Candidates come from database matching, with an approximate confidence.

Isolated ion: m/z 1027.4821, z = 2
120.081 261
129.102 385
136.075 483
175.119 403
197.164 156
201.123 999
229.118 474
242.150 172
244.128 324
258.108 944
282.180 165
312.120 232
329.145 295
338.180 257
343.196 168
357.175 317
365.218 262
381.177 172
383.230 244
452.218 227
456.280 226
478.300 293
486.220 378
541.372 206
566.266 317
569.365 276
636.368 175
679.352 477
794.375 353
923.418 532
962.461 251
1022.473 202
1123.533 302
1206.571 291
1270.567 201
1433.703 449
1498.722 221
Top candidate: DIQEAGGIM[+15.9949]TVEDLNNYR (confidence 99%)
Modifications: oxidation on M9
Chemical formula: C85H136N24O33S
Precursor mass error: +3.6 ppm
Backbone bonds with an ion: 12 of 17
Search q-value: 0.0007
Protein match: Glutathione hydrolase 1 proenzyme (Ggt1, Q60928)
Position in protein: 239-256
Fragment ions: 175.12 = y1; 338.18 = y2; 452.22 = y3; 566.27 = y4; 679.35 = y5; 794.38 = y6; 923.42 = y7; 1123.53 = y9; 1270.57 = y10; 229.12 = b2; 357.18 = b3; 486.22 = b4; 1206.57 = y10-CH4SO; 1433.70 = y13-CH4SO; 201.12 = a2; 242.15 = int IQ; 258.11 = int QE; 329.15 = int QEA; 136.08 = immonium Y

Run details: Sample organism: Mus musculus. Sample details: material: kidney mitochondrial membranes; genotype: wild type; health: healthy; time: age 4-5 weeks. Digest: trypsin. The measurements used Q Exactive HF as the mass spectrometer and HCD for fragmentation.